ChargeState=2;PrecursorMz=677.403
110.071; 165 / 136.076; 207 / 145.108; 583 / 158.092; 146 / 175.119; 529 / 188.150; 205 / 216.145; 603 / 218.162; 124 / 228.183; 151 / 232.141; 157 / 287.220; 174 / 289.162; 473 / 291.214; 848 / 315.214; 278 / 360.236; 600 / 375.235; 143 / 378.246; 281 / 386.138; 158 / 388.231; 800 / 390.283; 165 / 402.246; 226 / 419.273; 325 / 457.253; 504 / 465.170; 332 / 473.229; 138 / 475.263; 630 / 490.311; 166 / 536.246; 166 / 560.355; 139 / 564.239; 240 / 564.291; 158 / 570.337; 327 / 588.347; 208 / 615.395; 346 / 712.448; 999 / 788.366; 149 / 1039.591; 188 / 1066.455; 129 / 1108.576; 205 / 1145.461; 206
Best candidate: [+144.1021]-AVPTEPPVQK[+144.1021], 99%
Modifications: an iTRAQ 4-plex tag on the N-terminus and an iTRAQ 4-plex tag on K10
Elemental formula: C56[13C]6H104N14[15N]2O17
Backbone bonds with an ion: 6 of 9
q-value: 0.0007
Source protein: Adenosine 3'-phospho 5'-phosphosulfate transporter 1 (Slc35b2, Q91ZN5)
Protein's organism: Mus musculus
Precursor neutral mass: 1352.791 Da
Order taken from the database: P3-E5, P7-V8
Interpreted peaks:
y5: 712.448
y1: 291.214
b1: 216.145
whole tag: 145.108
y4: 615.395
y2: 419.273
b2: 315.214
y2-NH3: 402.246
a1: 188.150
y8: 1039.591
a2: 287.220

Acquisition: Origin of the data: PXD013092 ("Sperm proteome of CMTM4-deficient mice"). The biological material was derived from Mus musculus. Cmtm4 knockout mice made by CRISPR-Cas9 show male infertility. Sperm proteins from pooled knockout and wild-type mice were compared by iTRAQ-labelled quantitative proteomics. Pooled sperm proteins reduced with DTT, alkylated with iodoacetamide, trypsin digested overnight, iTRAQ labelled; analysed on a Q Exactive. Sample conditions: material: sperm; itraq mix: Cmtm4 knockout and wild type. Cleavage enzyme: trypsin. Instrument used: Q Exactive.